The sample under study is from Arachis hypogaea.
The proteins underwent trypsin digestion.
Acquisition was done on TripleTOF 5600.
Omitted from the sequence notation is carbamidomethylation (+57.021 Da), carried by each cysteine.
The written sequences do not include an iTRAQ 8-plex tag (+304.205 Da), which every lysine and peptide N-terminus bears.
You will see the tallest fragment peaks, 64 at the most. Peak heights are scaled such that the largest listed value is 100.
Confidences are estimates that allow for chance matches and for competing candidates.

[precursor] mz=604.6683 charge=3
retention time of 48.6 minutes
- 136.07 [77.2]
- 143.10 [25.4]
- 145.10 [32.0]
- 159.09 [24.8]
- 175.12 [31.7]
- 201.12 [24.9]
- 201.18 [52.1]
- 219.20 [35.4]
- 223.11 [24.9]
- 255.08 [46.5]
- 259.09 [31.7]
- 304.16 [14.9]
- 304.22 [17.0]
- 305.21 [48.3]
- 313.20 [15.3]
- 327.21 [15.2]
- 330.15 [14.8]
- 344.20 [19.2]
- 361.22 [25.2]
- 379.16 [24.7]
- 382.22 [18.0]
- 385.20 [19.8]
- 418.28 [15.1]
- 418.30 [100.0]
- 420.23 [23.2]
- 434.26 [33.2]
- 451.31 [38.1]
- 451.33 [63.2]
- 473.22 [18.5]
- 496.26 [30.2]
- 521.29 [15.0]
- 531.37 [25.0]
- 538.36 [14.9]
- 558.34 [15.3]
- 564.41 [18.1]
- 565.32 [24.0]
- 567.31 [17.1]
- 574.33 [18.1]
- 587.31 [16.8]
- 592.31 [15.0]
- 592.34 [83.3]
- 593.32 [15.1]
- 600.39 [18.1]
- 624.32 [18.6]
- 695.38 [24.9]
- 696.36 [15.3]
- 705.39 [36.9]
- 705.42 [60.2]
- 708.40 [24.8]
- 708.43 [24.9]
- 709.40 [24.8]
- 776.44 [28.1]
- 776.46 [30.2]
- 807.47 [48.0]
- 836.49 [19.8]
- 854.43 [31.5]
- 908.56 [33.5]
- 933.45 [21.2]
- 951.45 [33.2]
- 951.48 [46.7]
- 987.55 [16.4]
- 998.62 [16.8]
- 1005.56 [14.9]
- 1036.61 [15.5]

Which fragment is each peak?
m/z 175.12: y1+
m/z 305.21: tag ion
m/z 344.20: y3-NH3+
m/z 361.22: y3+
m/z 434.26: b1+
m/z 521.29: b2+
m/z 592.31: y5-NH3+
m/z 705.42: b4+
m/z 708.40: y6+
m/z 776.44: b5+
m/z 807.47: y7+
m/z 987.55: b7-H2O+
m/z 1005.56: b7+

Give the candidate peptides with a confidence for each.
ESALAQTVVTFVSR, confident, 99%

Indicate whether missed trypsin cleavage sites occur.
Missed cleavages: none.

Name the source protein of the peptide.
DUF642 domain-containing protein (Ahy_A09g046624, A0A445BQB5), residues 265 to 278.

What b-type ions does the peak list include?
b1, b2, b4, b5 and b7.